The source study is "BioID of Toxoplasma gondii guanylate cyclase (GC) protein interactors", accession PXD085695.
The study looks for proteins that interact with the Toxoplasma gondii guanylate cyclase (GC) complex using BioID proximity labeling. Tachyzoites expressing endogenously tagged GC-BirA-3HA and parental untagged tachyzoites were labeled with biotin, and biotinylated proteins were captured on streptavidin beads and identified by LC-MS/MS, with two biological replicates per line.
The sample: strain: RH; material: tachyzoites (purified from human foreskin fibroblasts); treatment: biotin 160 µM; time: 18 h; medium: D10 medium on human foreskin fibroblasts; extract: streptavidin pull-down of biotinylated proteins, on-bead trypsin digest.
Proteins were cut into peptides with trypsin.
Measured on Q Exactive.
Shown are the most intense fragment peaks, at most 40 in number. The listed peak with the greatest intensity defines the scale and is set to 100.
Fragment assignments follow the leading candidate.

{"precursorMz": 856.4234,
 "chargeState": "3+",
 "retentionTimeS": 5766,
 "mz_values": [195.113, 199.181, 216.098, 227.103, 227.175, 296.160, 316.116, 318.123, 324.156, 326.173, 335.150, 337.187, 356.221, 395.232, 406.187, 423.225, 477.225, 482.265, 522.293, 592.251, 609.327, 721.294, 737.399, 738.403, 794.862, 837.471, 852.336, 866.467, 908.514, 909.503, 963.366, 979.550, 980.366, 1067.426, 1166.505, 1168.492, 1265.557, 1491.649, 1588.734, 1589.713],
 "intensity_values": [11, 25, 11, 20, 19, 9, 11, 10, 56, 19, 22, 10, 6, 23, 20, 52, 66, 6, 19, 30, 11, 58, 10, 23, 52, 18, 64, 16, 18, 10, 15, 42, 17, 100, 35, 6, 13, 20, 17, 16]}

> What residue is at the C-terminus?
R, arginine.

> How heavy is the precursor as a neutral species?
Taking the proton mass 1.00728 off the m/z and then multiplying by 3 gives 2566.248 Da.

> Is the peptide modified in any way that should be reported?
Yes. What should be reported: carbamidomethylation on C23.

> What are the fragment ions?
y2 +C[Carbamidomethyl]R (335.15), y3 +A (406.19), y4 +A (477.23), y5 +D (592.25), y6 +E (721.29), y7 +M (852.34), y9 +SQ (1067.43), y10 +V (1166.51), y11 +V (1265.56), y13 +PE (1491.65), y14 +P (1588.73), y14(2+) (794.86), b2 +II (227.18), b3 +E (356.22), b7 (738.40), b8 +V (837.47), b9 +A (908.51), b10 +A (979.55), y2-NH3 (318.12), y8-NH3 (963.37), a2 (199.18), internal PP (195.11), internal SQ (216.10), internal PE (227.10), internal EEG (316.12), internal PPE (324.16), internal PEV (326.17), internal AAPP (337.19), internal PPEV (423.23), internal PPEVV (522.29), internal PPEVVS (609.33)

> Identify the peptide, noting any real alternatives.
IIEEGPVVAAPPEVVSQMEDAAC[Carbamidomethyl]R [99%]

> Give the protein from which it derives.
Acetyl-coA carboxylase (BN1205_071180, V4YZX5), residues 467 to 490.

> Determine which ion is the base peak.
m/z 1067.426 is labelled y9, which refers to the last 9 residues (SQMEDAACR), charge 1+.

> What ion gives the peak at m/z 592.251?
The peak at m/z 592.251 is assigned to y5, which represents the last 5 residues (DAACR), charge 1+.